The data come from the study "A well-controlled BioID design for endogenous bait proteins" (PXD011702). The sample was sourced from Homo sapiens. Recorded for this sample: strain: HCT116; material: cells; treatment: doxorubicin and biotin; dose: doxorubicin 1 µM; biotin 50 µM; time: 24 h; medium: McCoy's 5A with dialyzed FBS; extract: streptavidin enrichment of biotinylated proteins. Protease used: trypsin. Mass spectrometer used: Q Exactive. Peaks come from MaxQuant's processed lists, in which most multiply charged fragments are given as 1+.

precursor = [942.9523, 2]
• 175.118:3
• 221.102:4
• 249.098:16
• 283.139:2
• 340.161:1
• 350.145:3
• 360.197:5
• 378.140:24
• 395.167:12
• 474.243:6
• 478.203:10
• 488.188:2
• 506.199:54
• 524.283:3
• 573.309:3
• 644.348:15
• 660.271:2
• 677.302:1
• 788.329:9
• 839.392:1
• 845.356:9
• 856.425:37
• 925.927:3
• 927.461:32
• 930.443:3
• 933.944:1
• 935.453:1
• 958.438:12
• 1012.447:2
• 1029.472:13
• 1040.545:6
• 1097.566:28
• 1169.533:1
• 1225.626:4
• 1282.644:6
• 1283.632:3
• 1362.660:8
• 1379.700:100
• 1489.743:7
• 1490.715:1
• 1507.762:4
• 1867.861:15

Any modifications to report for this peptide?
Yes: cyclisation to pyroglutamate on the N-terminus.

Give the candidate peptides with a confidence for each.
(pyro)-QHEQPGQGIAPDAVNGQR (secure)

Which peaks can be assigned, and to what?
1379.700: y14 | 506.199: b4 | 856.425: y8 | 927.461: y9 | 1097.566: y11 | 378.140: b3 | 249.098: b2 | 644.348: y6 | 1029.472: b10 | 395.167: HEQ internal | 958.438: b9 | 478.203: a4 | 788.329: b7 | 845.356: b8 | 1489.743: y15-H2O | 1040.545: y10 | 1282.644: y13 | 474.243: y4 | 360.197: y3 | 1507.762: y15 | 1225.626: y12 | 221.102: a2 | 930.443: a9 | 524.283: PGQGIA internal | 350.145: a3 | 573.309: y5 | 175.118: y1 | 488.188: b4-H2O | 283.139: QPG internal | 660.271: b6 | 1012.447: b10-NH3 | 340.161: PGQG internal | 839.392: y8-NH3 | 933.944: precursor-H2O++

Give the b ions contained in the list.
b2, b3, b4, b6, b7, b8, b9 and b10.

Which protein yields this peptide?
Lipopolysaccharide-responsive and beige-like anchor protein (LRBA, P50851), residues 1279 to 1296.